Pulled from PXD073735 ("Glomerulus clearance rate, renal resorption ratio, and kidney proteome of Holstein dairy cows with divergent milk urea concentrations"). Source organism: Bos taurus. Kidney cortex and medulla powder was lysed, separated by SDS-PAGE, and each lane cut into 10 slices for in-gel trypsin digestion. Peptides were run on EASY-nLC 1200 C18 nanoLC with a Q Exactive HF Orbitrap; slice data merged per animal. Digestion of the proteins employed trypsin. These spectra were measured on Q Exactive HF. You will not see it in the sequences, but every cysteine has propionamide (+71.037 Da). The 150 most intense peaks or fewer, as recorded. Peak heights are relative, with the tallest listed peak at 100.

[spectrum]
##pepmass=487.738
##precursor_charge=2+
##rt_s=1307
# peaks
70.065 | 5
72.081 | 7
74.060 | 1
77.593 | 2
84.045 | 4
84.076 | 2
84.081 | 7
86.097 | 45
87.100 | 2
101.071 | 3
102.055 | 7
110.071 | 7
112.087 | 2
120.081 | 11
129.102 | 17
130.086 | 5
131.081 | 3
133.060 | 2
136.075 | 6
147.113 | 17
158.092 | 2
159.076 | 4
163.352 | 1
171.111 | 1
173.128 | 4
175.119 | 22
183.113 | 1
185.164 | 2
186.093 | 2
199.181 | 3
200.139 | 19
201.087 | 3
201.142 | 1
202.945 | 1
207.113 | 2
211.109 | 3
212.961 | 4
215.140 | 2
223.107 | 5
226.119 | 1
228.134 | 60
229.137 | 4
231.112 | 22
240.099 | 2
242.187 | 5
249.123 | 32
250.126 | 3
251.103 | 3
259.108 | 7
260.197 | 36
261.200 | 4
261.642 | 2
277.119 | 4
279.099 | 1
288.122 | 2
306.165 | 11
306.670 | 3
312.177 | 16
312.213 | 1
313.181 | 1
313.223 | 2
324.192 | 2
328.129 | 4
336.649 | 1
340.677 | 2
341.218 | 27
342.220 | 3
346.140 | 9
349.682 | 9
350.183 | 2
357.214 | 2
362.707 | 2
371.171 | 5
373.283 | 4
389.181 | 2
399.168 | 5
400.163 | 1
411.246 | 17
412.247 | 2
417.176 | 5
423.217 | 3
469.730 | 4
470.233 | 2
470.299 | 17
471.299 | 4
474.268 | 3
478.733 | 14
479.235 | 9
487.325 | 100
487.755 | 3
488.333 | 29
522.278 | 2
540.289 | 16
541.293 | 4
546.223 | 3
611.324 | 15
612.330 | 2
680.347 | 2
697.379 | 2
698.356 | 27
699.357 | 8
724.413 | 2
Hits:
* EFSAEVHR (very strong, 99%)
Monoisotopic mass: 973.4617 Da
Bonds covered: 7 of 7
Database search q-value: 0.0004
Marked peaks: a2 (249.12), y6 (698.36), y1 (175.12), y3 (411.25), y4 (540.29), y2 (312.18), y5 (611.32), prec-H2O++ (478.73), imm F (120.08), y5++ (306.17), y6++ (349.68), b3-H2O (346.14), prec-H2O++ 13C (479.24), y6 13C (699.36), a1 (102.06), b2-H2O (259.11), imm V (72.08), imm H (110.07), b4-H2O (417.18), imm E-H2O (84.05), b2 (277.12), y4 13C (541.29), a2 13C (250.13), b5-H2O (546.22), y7++ (423.22), y5++ 13C (306.67), y6++ 13C (350.18), y6-H2O++ (340.68), y3 13C (412.25), y4-H2O (522.28), y5 13C (612.33), imm R-NH3 (112.09), y1-NH3 (158.09), y6-H2O (680.35), y4-H2O++ (261.64), y2 13C (313.18)